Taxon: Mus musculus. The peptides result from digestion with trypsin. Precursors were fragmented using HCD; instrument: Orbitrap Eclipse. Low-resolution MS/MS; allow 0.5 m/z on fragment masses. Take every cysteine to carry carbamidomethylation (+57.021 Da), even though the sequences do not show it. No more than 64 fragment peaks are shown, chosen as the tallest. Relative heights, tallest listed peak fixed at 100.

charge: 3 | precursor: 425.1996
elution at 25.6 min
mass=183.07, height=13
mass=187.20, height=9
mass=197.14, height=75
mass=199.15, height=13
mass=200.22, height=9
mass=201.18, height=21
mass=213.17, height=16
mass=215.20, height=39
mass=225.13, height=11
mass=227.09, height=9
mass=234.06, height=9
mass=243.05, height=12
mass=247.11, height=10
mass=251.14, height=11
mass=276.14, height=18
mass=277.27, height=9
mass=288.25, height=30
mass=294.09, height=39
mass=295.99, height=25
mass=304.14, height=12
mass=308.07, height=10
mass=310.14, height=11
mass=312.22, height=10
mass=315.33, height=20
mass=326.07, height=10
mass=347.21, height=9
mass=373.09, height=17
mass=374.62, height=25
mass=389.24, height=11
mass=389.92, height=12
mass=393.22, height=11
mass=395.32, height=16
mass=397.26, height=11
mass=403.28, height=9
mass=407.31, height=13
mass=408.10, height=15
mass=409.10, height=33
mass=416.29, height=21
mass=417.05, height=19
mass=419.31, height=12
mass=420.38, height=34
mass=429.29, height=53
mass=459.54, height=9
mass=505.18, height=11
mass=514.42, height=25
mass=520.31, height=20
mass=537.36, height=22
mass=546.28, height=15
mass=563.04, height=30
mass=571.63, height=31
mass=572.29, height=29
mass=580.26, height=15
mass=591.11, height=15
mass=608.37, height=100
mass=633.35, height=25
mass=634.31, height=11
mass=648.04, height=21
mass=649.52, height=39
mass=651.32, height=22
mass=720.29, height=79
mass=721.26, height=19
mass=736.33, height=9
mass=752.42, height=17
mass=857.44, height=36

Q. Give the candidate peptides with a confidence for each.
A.
1) MDGLHSSEELR (99%)

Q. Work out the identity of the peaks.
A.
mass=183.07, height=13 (unknown)
mass=187.20, height=9 (unknown)
mass=197.14, height=75 (unknown)
mass=199.15, height=13 (unknown)
mass=200.22, height=9 (unknown)
mass=201.18, height=21 (unknown)
mass=213.17, height=16 (unknown)
mass=215.20, height=39 (unknown)
mass=225.13, height=11 (unknown)
mass=227.09, height=9 (unknown)
mass=234.06, height=9 (unknown)
mass=243.05, height=12 (unknown)
mass=247.11, height=10 (b2)
mass=251.14, height=11 (unknown)
mass=276.14, height=18 (a3)
mass=277.27, height=9 (unknown)
mass=288.25, height=30 (y2)
mass=294.09, height=39 (unknown)
mass=295.99, height=25 (unknown)
mass=304.14, height=12 (b3)
mass=308.07, height=10 (unknown)
mass=310.14, height=11 (unknown)
mass=312.22, height=10 (unknown)
mass=315.33, height=20 (unknown)
mass=326.07, height=10 (unknown)
mass=347.21, height=9 (unknown)
mass=373.09, height=17 (unknown)
mass=374.62, height=25 (unknown)
mass=389.24, height=11 (a4)
mass=389.92, height=12 (unknown)
mass=393.22, height=11 (unknown)
mass=395.32, height=16 (unknown)
mass=397.26, height=11 (unknown)
mass=403.28, height=9 (unknown)
mass=407.31, height=13 (unknown)
mass=408.10, height=15 (unknown)
mass=409.10, height=33 (unknown)
mass=416.29, height=21 (unknown)
mass=417.05, height=19 (unknown)
mass=419.31, height=12 (unknown)
mass=420.38, height=34 (b8-H2O++ or y7-H2O++)
mass=429.29, height=53 (y7++ or b8++)
mass=459.54, height=9 (unknown)
mass=505.18, height=11 (unknown)
mass=514.42, height=25 (y9++)
mass=520.31, height=20 (unknown)
mass=537.36, height=22 (unknown)
mass=546.28, height=15 (y4)
mass=563.04, height=30 (unknown)
mass=571.63, height=31 (y10++)
mass=572.29, height=29 (unknown)
mass=580.26, height=15 (unknown)
mass=591.11, height=15 (unknown)
mass=608.37, height=100 (unknown)
mass=633.35, height=25 (y5)
mass=634.31, height=11 (y5 iso1)
mass=648.04, height=21 (unknown)
mass=649.52, height=39 (unknown)
mass=651.32, height=22 (unknown)
mass=720.29, height=79 (y6)
mass=721.26, height=19 (y6 iso1)
mass=736.33, height=9 (unknown)
mass=752.42, height=17 (unknown)
mass=857.44, height=36 (y7)

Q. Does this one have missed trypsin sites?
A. Zero missed sites.

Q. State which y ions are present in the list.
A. y2, y4, y5, y6, y7, y9 and y10.

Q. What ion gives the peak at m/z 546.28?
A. The ion observed at m/z 546.28 is y4. It represents the last 4 residues (EELR), charge 1+.

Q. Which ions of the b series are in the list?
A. b2 and b3.